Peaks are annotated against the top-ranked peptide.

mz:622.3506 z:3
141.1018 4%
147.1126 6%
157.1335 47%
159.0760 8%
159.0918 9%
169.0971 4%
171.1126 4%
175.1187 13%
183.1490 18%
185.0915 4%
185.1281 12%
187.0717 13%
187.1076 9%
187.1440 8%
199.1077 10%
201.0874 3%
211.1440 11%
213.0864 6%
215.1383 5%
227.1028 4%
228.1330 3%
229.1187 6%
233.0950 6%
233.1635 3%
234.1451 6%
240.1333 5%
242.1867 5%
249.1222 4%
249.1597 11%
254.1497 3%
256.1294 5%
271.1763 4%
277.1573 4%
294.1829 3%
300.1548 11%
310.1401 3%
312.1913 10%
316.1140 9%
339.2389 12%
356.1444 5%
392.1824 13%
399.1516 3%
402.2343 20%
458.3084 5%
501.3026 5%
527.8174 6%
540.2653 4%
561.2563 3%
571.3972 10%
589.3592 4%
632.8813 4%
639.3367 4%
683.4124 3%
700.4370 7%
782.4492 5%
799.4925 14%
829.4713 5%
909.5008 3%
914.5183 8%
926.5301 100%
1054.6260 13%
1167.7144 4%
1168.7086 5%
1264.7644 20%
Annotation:
ion	m/z
y1 +R	175.1187
y4 +AVL	458.3084
y5 +L	571.3972
y6 +E	700.4370
y7 +E	829.4713
y8 +P	926.5301
y9 +K	1054.6260
y9(2+)	527.8174
y10 +L	1167.7144
y11 +P	1264.7644
y11(2+)	632.8813
y12(2+) +T	683.4124
b2 +AI	185.1281
b3 +D	300.1548
y2-NH3	271.1763
y8-NH3	909.5008
a2	157.1335
internal-DA-CO	159.0760
internal-AV	171.1126
internal-PL-CO	183.1490
internal-DA	187.0717
internal-TP	199.1077
internal-AE	201.0874
internal-PL	211.1440
internal-PE	227.1028
internal-ID	229.1187
internal-LK	242.1867
internal-TPL-H2O	294.1829
internal-TPL	312.1913
internal-DAE	316.1140
internal-PLK	339.2389
internal-PEE	356.1444
internal-PEELA	540.2653
internal-PEELAV	639.3367
y10 M+1	1168.7086
Match: AIDAETPLKPEELAVLR (0.99)
Chemical formula: C83H141N21O27
Error: -0.3 ppm
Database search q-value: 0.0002
Source protein: Mitochondrial fission 1 protein (MMYC01_200989, A0A175WEE6)
Neutral mass: 1864.030 Da

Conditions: organism=Madurella mycetomatis. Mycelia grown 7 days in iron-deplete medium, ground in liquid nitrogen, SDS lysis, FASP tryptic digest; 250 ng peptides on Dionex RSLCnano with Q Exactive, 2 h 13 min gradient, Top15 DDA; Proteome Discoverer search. Recorded for this sample: strain: MM55; material: mycelia; treatment: iron limitation; time: 7 days; medium: iron-deplete yeast nitrogen base with glucose and glutamine, pH 6.5; extract: SDS lysate, FASP tryptic digest. Digestion protease: trypsin. These are HCD spectra acquired on Q Exactive.